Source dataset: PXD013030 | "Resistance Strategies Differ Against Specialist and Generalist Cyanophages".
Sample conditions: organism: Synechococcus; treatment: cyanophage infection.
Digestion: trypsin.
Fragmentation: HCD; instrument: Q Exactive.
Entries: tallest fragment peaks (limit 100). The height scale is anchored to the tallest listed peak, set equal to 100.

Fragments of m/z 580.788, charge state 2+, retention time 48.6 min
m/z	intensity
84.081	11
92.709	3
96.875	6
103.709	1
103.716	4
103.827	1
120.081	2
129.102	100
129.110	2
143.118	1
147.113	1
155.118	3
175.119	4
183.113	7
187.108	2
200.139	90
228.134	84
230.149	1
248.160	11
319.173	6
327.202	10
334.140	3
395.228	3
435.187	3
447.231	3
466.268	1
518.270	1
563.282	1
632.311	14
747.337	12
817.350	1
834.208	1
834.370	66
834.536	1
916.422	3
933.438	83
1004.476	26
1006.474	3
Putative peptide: [+57.0215]-VAVSDNAQGSR
Reliability: moderate
Measured neutral mass: 1159.561 Da
Annotated peaks: 129.10: a1, 175.12: y1, 187.11: VS internal, 200.14: a2, 228.13: b2, 319.17: y3, 327.20: b3, 447.23: y4, 518.27: y5, 632.31: y6, 747.34: y7, 817.35: y8-NH3, 834.37: y8, 933.44: y9, 1004.48: y10